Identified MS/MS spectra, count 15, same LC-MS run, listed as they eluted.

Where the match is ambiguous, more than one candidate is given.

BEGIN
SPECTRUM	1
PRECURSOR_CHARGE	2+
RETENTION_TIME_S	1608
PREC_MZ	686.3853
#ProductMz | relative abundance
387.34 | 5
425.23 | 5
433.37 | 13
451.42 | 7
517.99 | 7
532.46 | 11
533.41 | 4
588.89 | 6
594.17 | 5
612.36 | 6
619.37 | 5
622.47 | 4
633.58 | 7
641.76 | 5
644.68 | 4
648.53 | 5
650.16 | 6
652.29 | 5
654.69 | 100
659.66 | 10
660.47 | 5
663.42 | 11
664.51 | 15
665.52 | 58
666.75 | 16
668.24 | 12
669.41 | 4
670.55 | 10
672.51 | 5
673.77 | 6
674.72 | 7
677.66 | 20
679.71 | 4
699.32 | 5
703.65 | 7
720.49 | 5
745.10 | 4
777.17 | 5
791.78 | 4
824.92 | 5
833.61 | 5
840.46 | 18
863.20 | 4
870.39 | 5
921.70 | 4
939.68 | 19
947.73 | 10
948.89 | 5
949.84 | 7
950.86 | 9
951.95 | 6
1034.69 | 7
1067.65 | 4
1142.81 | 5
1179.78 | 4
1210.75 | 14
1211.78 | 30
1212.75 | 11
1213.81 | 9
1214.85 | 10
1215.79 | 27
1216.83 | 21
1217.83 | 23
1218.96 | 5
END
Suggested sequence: (tmtpro)-QVSTLNSYR
Assignment confidence: strong
Precursor mass error: +6.0 ppm | Bond coverage: 7 of 8
Interpreted peaks: y3+ at 425.23 | y5+ at 652.29 | y7+ at 840.46 | y8+ at 939.68 | b1+ at 433.37 | b2+ at 532.46 | b3+ at 619.37 | b4+ at 720.49 | b5+ at 833.61 | b6+ at 947.73 | b7+ at 1034.69 | y8-H2O+ at 921.70 | b8-H2O+ at 1179.78 | parent-H2O++ at 677.66 | b2+ isotope at 533.41 | b6+ isotope at 948.89

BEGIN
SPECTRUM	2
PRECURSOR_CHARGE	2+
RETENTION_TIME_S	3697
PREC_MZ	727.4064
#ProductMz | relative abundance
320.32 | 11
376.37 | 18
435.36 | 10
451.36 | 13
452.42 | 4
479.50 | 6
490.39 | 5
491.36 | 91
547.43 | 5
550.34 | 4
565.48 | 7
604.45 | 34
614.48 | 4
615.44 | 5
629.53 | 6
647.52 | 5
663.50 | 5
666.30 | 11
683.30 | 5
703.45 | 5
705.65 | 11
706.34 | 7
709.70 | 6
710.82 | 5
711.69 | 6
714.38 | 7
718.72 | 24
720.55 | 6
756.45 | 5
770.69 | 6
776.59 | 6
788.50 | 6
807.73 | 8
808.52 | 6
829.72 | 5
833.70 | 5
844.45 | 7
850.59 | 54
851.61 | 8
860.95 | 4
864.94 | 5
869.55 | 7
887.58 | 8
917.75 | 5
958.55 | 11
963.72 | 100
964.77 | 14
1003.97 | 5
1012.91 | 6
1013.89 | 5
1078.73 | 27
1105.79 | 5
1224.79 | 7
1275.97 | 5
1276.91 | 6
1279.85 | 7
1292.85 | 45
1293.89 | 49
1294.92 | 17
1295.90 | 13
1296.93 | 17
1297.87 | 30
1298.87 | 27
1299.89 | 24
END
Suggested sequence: (tmtpro)-ADIPSVAFSSR
Assignment confidence: very strong
Precursor mass error: +5.9 ppm | Bond coverage: 8 of 10
Interpreted peaks: y6+ at 666.30 | y8+ at 850.59 | y9+ at 963.72 | y10+ at 1078.73 | b1+ at 376.37 | b2+ at 491.36 | b3+ at 604.45 | b5+ at 788.50 | b6+ at 887.58 | b7+ at 958.55 | b8+ at 1105.79 | b10+ at 1279.85 | y5-NH3+ at 550.34 | b6-H2O+ at 869.55 | parent-H2O++ at 718.72 | y8+ isotope at 851.61 | y9+ isotope at 964.77

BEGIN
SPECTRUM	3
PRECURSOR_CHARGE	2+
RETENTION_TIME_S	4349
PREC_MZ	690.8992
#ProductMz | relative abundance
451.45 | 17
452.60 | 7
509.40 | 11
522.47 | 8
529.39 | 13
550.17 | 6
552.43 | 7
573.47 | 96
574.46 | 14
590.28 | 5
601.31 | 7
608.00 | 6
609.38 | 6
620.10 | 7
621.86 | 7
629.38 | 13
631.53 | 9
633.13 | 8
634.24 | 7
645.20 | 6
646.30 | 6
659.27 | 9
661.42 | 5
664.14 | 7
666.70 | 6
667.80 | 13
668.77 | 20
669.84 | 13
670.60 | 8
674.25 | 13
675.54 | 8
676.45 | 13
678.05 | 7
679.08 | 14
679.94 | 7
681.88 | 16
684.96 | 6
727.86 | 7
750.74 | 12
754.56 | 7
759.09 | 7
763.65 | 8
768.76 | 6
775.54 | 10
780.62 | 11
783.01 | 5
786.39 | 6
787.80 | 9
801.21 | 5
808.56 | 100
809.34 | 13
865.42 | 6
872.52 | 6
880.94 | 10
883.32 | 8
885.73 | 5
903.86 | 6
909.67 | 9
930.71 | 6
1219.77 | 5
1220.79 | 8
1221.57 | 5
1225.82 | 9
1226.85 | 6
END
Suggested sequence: (tmtpro)-GFALDTPSLR
Assignment confidence: strong
Precursor mass error: +7.6 ppm | Bond coverage: 3 of 9
Interpreted peaks: y5+ at 573.47 | y8+ at 872.52 | b2+ at 509.40 | b5+ at 808.56 | b6+ at 909.67 | b4-H2O+ at 675.54 | a3+ at 552.43 | parent-H2O++ at 681.88 | y5+ isotope at 574.46

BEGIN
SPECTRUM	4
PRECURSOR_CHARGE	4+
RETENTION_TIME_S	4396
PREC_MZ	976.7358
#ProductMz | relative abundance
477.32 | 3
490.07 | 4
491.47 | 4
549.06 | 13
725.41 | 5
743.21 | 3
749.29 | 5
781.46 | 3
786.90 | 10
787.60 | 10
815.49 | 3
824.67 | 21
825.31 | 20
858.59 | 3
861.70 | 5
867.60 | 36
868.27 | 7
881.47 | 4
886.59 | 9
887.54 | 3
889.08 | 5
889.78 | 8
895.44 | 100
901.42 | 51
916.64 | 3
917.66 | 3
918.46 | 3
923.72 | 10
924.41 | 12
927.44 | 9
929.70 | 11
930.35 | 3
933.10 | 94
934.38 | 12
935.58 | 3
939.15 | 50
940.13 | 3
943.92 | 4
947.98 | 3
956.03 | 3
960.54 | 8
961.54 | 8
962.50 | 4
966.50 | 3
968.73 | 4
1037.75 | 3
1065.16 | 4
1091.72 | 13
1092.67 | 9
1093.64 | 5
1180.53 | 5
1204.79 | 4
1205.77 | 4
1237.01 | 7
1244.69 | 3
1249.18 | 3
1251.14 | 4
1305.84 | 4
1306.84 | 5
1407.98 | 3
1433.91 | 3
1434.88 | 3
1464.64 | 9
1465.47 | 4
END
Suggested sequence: (tmtpro)-EK(tmtpro)DDGMNFTQC(cam)HTANIQTLIPTSSETNSR
Assignment confidence: strong
Precursor mass error: +3.0 ppm | Bond coverage: 8 of 28
Interpreted peaks: y4+ at 477.32 | y8+ at 881.47 | y10+ at 1091.72 | y11+ at 1204.79 | y12+ at 1305.84 | y13+ at 1433.91 | b4++ at 549.06 | b15+++ at 786.90 | y10+ isotope at 1092.67 | y11+ isotope at 1205.77 | y13+ isotope at 1434.88

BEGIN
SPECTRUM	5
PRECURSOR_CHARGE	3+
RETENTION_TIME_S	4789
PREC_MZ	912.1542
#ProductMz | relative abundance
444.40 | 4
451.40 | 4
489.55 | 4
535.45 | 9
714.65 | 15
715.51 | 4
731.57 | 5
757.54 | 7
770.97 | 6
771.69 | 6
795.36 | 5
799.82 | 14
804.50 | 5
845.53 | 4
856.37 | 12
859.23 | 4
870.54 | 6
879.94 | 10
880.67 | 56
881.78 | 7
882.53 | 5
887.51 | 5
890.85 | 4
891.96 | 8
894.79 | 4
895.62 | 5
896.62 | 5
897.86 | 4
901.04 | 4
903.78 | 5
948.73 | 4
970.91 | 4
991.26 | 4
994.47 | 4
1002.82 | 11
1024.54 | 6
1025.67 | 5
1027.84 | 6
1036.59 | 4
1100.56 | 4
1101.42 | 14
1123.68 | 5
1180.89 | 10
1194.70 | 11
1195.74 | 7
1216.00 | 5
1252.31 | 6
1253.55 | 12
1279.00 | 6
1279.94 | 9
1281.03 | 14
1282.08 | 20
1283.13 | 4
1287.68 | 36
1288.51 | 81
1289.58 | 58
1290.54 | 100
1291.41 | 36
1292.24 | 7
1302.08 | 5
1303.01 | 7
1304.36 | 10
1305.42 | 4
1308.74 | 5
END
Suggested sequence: (tmtpro)-ALIERPSQNNIGIQTMEC(cam)SLR
Assignment confidence: very strong
Precursor mass error: +6.6 ppm | Bond coverage: 11 of 20
Interpreted peaks: y4+ at 535.45 | y6+ at 795.36 | y8+ at 1024.54 | y10+ at 1194.70 | y17++ at 1002.82 | y19++ at 1123.68 | b4+ at 731.57 | b5+ at 887.51 | b10++ at 714.65 | b11++ at 770.97 | b12++ at 799.82 | b13++ at 856.37 | b17++ at 1100.56 | b18++ at 1180.89 | b20++ at 1281.03 | b5-NH3+ at 870.54 | y8+ isotope at 1025.67 | y10+ isotope at 1195.74

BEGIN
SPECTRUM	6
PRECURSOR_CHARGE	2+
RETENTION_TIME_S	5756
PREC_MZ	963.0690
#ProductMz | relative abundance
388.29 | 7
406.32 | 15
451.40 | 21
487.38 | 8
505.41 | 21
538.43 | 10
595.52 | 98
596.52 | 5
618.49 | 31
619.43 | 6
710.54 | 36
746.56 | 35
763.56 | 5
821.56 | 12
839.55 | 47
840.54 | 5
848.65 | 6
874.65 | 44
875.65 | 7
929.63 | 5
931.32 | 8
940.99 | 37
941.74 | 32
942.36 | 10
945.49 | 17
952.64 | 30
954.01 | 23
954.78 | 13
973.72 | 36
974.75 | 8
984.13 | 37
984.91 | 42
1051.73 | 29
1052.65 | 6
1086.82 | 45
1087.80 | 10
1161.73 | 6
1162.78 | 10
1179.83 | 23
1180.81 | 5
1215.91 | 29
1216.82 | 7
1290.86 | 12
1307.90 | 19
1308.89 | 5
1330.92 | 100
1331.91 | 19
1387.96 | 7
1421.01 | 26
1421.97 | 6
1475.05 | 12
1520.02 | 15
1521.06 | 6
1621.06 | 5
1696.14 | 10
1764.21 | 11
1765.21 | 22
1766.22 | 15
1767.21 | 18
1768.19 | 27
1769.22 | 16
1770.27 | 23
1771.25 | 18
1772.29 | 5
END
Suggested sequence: (tmtpro)-TVLQQVIEDGSK(tmtpro)
Assignment confidence: very strong
Precursor mass error: +5.6 ppm | Bond coverage: 11 of 11
Interpreted peaks: y1+ at 451.40 | y2+ at 538.43 | y3+ at 595.52 | y4+ at 710.54 | y5+ at 839.55 | y6+ at 952.64 | y7+ at 1051.73 | y8+ at 1179.83 | y9+ at 1307.90 | y10+ at 1421.01 | y11+ at 1520.02 | b1+ at 406.32 | b2+ at 505.41 | b3+ at 618.49 | b4+ at 746.56 | b5+ at 874.65 | b6+ at 973.72 | b7+ at 1086.82 | b8+ at 1215.91 | b9+ at 1330.92 | b10+ at 1387.96 | b11+ at 1475.05 | y5-H2O+ at 821.56 | y8-H2O+ at 1161.73 | y8-NH3+ at 1162.78 | y9-NH3+ at 1290.86 | b2-H2O+ at 487.38 | parent-H2O++ at 954.01 | y3+ isotope at 596.52 | b3+ isotope at 619.43 | y5+ isotope at 840.54 | b5+ isotope at 875.65 | b6+ isotope at 974.75 | y7+ isotope at 1052.65 | b7+ isotope at 1087.80 | y8+ isotope at 1180.81 | b8+ isotope at 1216.82 | y9+ isotope at 1308.89 | b9+ isotope at 1331.91 | y10+ isotope at 1421.97 | y11+ isotope at 1521.06

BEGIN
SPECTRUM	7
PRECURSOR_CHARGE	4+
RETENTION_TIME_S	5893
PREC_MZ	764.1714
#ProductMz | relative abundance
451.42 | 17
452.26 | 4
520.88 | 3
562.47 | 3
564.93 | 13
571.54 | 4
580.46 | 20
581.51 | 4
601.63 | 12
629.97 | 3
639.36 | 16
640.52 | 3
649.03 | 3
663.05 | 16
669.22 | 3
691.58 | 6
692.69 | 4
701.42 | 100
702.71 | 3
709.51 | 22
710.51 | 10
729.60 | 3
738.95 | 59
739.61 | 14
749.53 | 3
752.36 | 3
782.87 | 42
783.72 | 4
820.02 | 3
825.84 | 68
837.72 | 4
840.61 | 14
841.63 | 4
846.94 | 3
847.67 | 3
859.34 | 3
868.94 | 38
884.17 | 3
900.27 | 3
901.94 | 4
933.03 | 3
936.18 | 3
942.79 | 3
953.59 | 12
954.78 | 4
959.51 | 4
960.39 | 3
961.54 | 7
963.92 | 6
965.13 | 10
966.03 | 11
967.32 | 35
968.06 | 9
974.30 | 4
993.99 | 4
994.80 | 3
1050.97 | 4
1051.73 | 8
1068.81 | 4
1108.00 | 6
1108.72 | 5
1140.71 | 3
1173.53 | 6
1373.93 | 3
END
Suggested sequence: (tmtpro)-MREEYDK(tmtpro)IQIADLMEEK(tmtpro)
Assignment confidence: very strong
Precursor mass error: +5.6 ppm | Bond coverage: 10 of 16
Interpreted peaks: y1+ at 451.42 | y2+ at 580.46 | y3+ at 709.51 | y4+ at 840.61 | y5+ at 953.59 | b6++ at 564.93 | b8++ at 837.72 | b9+++ at 601.63 | b10+++ at 639.36 | b11+++ at 663.05 | b12+++ at 701.42 | b14+++ at 782.87 | b15+++ at 825.84 | b16+++ at 868.94 | y2-H2O+ at 562.47 | y1+ isotope at 452.26 | y2+ isotope at 581.51 | y3+ isotope at 710.51 | y4+ isotope at 841.63 | y5+ isotope at 954.78

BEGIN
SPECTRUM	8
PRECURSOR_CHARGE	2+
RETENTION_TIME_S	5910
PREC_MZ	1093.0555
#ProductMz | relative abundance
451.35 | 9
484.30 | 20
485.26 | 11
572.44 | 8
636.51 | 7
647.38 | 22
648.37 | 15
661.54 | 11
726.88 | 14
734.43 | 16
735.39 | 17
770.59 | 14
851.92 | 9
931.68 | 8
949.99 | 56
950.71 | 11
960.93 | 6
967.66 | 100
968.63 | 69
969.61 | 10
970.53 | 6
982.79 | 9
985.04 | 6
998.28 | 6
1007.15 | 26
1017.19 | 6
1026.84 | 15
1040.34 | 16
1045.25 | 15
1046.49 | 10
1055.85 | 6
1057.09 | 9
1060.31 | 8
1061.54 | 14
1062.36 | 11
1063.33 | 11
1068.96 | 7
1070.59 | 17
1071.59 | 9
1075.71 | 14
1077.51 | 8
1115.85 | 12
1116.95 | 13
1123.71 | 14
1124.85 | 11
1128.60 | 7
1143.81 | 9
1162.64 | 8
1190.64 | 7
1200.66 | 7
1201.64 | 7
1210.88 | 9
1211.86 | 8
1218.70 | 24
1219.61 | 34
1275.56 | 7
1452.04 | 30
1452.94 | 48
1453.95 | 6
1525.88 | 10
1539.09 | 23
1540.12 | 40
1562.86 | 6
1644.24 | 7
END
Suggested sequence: (ac)-MNPVYSPGSSGVPYANAK(tmtpro)
Assignment confidence: very strong
Precursor mass error: +5.4 ppm | Bond coverage: 9 of 17
Interpreted peaks: y1+ at 451.35 | y3+ at 636.51 | y6+ at 967.66 | y8+ at 1123.71 | y9+ at 1210.88 | y16++ at 949.99 | b4+ at 484.30 | b5+ at 647.38 | b6+ at 734.43 | b12+ at 1218.70 | y6-NH3+ at 950.71 | b12-H2O+ at 1200.66 | b12-NH3+ at 1201.64 | a12+ at 1190.64 | y6+ isotope at 968.63 | y8+ isotope at 1124.85 | y9+ isotope at 1211.86

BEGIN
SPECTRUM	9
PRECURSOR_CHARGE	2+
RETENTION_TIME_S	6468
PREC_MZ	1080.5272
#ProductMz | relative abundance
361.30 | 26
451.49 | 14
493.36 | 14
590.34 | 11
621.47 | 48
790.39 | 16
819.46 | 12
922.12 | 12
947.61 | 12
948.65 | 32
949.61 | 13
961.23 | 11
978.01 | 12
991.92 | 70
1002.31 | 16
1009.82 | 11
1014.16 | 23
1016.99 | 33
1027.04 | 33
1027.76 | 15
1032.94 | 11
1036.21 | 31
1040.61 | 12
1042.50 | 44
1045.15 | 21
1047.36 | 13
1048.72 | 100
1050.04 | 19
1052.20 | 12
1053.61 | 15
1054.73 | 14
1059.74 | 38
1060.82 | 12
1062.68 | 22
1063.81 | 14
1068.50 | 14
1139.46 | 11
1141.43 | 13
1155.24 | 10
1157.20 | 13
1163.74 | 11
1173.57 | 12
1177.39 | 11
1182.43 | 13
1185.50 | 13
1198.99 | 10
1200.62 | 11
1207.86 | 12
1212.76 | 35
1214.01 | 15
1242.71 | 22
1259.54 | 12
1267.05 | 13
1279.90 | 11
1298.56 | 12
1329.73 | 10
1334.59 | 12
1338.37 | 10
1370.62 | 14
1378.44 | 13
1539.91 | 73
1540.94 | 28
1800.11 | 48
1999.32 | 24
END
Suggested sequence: (tmtpro)-GMQPTEFFQSLGGDGER
Assignment confidence: very strong
Precursor mass error: +5.6 ppm | Bond coverage: 8 of 16
Interpreted peaks: y3+ at 361.30 | y6+ at 590.34 | y8+ at 790.39 | y11+ at 1212.76 | y14+ at 1539.91 | b2+ at 493.36 | b3+ at 621.47 | b5+ at 819.46 | b6+ at 948.65 | b8+ at 1242.71 | b14+ at 1800.11 | b6+ isotope at 949.61 | y14+ isotope at 1540.94

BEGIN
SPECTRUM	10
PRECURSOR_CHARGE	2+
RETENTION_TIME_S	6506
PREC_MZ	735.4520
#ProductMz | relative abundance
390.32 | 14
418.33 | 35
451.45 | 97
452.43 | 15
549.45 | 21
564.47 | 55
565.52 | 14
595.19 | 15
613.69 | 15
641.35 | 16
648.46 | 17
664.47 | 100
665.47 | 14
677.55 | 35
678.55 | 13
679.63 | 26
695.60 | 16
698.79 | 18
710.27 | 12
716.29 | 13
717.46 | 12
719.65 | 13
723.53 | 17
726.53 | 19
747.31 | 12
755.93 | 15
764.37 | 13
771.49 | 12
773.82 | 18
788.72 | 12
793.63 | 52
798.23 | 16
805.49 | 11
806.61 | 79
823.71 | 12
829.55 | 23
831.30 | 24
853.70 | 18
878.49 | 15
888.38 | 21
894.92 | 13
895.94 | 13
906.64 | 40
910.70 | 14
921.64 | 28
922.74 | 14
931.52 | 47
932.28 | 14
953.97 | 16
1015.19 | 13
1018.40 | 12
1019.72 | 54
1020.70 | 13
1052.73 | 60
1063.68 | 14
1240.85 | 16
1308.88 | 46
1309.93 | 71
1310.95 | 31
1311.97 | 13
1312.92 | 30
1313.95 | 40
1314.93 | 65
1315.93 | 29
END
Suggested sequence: (tmtpro)-LMDEILK(tmtpro)
Assignment confidence: very strong
Precursor mass error: +5.0 ppm | Bond coverage: 6 of 6
Interpreted peaks: y1+ at 451.45 | y2+ at 564.47 | y3+ at 677.55 | y4+ at 806.61 | y5+ at 921.64 | y6+ at 1052.73 | b1+ at 418.33 | b2+ at 549.45 | b3+ at 664.47 | b4+ at 793.63 | b5+ at 906.64 | b6+ at 1019.72 | a1+ at 390.32 | parent-H2O++ at 726.53 | y1+ isotope at 452.43 | y2+ isotope at 565.52 | b3+ isotope at 665.47 | y3+ isotope at 678.55 | y5+ isotope at 922.74 | b6+ isotope at 1020.70

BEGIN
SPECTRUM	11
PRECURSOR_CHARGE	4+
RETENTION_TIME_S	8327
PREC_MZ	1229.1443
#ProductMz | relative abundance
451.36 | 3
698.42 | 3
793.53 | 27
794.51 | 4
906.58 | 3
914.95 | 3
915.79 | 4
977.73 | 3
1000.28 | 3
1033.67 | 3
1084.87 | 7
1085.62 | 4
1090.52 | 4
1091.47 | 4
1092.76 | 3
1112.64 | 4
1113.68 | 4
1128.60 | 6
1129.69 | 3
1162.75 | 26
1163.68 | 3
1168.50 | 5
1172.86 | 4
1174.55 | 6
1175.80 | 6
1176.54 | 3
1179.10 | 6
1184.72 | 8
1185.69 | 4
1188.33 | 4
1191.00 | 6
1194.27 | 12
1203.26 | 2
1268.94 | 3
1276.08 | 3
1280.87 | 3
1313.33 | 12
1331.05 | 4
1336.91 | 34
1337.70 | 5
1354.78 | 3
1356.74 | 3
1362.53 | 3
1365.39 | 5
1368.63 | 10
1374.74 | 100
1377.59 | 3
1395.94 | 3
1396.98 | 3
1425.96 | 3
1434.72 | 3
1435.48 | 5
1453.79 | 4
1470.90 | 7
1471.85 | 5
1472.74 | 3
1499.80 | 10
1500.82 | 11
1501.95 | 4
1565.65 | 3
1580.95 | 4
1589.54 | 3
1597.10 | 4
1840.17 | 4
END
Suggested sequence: (tmtpro)-FHINWEDNTEK(tmtpro)LEDAESSNPNLQSLLSTDALPSASK(tmtpro)
Assignment confidence: strong
Precursor mass error: +6.0 ppm | Bond coverage: 8 of 35
Interpreted peaks: y1+ at 451.36 | y5+ at 793.53 | y6+ at 906.58 | y7+ at 977.73 | y8+ at 1092.76 | y10+ at 1280.87 | b18++ at 1377.59 | b19++ at 1434.72 | b29+++ at 1313.33 | b30+++ at 1336.91 | b31+++ at 1374.74 | b18-H2O++ or b31-H2O+++ at 1368.63 | y5+ isotope at 794.51

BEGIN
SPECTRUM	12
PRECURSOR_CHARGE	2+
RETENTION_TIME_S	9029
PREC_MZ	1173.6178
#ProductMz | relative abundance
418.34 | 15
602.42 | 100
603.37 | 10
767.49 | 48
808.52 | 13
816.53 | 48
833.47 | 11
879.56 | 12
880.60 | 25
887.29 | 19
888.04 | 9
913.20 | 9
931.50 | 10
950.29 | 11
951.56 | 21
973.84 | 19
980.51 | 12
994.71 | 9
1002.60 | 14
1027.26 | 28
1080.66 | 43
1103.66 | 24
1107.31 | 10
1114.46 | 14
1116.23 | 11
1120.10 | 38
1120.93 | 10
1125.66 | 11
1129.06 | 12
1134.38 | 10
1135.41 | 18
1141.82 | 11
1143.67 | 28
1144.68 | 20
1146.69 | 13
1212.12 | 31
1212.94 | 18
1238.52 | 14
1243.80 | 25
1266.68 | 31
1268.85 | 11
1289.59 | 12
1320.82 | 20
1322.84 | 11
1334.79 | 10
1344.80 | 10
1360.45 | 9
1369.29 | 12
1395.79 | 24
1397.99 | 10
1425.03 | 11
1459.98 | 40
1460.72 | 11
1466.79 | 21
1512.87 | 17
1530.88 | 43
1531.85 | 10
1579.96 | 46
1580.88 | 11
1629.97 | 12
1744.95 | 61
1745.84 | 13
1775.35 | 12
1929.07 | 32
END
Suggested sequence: (tmtpro)-ISFDLAEYTADVDGVGTLR
Assignment confidence: very strong
Precursor mass error: +5.8 ppm | Bond coverage: 11 of 18
Interpreted peaks: y6+ at 602.42 | y8+ at 816.53 | y9+ at 931.50 | y10+ at 1002.60 | y11+ at 1103.66 | y12+ at 1266.68 | y13+ at 1395.79 | y14+ at 1466.79 | y15+ at 1579.96 | y18+ at 1929.07 | b1+ at 418.34 | b4+ at 767.49 | b5+ at 880.60 | b6+ at 951.56 | b7+ at 1080.66 | b8+ at 1243.80 | b9+ at 1344.80 | b11+ at 1530.88 | b12+ at 1629.97 | b13+ at 1744.95 | b11-H2O+ at 1512.87 | y6+ isotope at 603.37 | b11+ isotope at 1531.85 | y15+ isotope at 1580.88 | b13+ isotope at 1745.84

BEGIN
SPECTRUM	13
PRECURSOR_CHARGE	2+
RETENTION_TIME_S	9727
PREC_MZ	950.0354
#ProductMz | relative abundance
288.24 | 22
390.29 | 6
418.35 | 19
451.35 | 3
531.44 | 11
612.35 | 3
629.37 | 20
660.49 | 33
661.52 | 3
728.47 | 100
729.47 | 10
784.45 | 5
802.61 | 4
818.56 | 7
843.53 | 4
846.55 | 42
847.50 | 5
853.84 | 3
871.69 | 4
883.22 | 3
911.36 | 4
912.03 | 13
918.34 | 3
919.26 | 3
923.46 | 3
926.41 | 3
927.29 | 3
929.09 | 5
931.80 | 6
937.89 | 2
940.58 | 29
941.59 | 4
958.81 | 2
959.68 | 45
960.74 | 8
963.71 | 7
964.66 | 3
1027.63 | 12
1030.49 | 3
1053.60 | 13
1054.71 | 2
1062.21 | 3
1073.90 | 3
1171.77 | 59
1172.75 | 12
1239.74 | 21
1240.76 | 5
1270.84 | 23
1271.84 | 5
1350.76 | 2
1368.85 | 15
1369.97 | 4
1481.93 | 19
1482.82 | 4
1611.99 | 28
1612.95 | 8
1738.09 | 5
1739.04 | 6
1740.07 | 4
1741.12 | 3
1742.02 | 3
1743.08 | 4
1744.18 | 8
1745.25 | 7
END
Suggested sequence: (tmtpro)-LLEWLPDVPEDIR
Assignment confidence: very strong
Precursor mass error: +4.7 ppm | Bond coverage: 9 of 12
Interpreted peaks: y2+ at 288.24 | y5+ at 629.37 | y6+ at 728.47 | y7+ at 843.53 | y8+ at 940.58 | y9+ at 1053.60 | y10+ at 1239.74 | y11+ at 1368.85 | y12+ at 1481.93 | b1+ at 418.35 | b2+ at 531.44 | b3+ at 660.49 | b4+ at 846.55 | b5+ at 959.68 | b7+ at 1171.77 | b8+ at 1270.84 | b11+ at 1611.99 | y5-NH3+ at 612.35 | y8-NH3+ at 923.46 | y11-H2O+ at 1350.76 | a1+ at 390.29 | a4+ at 818.56 | a5+ at 931.80 | b3+ isotope at 661.52 | y6+ isotope at 729.47 | b4+ isotope at 847.50 | b5+ isotope at 960.74 | y9+ isotope at 1054.71 | b7+ isotope at 1172.75 | y10+ isotope at 1240.76 | b8+ isotope at 1271.84 | y11+ isotope at 1369.97 | y12+ isotope at 1482.82 | b11+ isotope at 1612.95

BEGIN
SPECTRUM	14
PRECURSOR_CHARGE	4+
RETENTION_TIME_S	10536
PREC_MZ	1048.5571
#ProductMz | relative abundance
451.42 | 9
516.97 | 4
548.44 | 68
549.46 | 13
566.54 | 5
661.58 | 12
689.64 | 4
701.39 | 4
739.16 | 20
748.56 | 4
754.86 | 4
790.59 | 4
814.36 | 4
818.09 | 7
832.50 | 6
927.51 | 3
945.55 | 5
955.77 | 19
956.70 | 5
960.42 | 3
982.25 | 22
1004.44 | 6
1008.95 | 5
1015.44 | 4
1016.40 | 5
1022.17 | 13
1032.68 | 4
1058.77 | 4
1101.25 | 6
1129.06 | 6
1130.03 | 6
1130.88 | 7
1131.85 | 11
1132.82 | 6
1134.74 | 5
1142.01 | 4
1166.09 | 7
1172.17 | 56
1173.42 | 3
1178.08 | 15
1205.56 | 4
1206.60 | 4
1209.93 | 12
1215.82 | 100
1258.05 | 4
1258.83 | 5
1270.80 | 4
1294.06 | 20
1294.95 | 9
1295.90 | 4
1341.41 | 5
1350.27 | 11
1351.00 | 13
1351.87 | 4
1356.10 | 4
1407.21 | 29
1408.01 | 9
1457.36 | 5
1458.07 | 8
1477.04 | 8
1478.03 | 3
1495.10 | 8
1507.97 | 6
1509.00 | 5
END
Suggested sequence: (tmtpro)-VLEASDLVYTVSAQEYWQQALLTEEETEIPK(tmtpro)
Assignment confidence: strong
Precursor mass error: +4.4 ppm | Bond coverage: 12 of 30
Interpreted peaks: y1+ at 451.42 | y2+ at 548.44 | y3+ at 661.58 | y4+ at 790.59 | y16++ at 1142.01 | b7+ at 1032.68 | b8+ at 1131.85 | b11+ at 1495.10 | b15++ at 955.77 | b20++ at 1294.06 | b21++ at 1350.27 | b22++ at 1407.21 | b23++ at 1457.36 | b11-H2O+ at 1477.04 | y2+ isotope at 549.46 | b8+ isotope at 1132.82 | b11-H2O+ isotope at 1478.03

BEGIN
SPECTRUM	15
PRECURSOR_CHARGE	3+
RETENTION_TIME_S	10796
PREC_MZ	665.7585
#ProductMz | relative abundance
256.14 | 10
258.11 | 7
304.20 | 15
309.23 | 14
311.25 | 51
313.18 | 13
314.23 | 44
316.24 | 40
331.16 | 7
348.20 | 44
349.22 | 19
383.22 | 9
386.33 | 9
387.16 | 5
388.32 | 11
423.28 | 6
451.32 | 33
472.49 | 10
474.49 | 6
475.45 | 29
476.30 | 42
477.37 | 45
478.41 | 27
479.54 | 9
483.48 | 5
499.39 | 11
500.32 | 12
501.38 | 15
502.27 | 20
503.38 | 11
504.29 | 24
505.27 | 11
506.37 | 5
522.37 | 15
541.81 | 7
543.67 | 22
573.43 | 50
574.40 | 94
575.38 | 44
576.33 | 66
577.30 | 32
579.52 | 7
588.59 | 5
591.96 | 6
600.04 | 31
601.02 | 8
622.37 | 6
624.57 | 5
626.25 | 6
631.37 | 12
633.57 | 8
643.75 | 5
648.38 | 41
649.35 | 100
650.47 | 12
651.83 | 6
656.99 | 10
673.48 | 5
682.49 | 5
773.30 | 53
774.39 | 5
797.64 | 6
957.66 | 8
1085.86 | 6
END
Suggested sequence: (tmtpro)-VLDLVLQLFQAK(tmtpro)
Assignment confidence: strong
Precursor mass error: +5.6 ppm | Bond coverage: 7 of 11
Interpreted peaks: y1+ at 451.32 | y2+ at 522.37 | y4+ at 797.64 | y7++ at 576.33 | y9++ at 682.49 | b6+ at 957.66 | b7+ at 1085.86 | b7++ at 543.67 | b8++ at 600.04 | b11++ at 773.30 | y2-H2O+ at 504.29 | b2-H2O+ at 499.39 | y2-H2O+ isotope at 505.27

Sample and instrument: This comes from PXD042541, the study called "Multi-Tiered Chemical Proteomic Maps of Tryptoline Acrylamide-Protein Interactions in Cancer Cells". The origin of the sample is Homo sapiens. Sample conditions: strain: Ramos; material: cells. The enzyme used for digestion was trypsin. Fragmentation mode: CID. The fragment scans are low resolution (about ±0.5 m/z).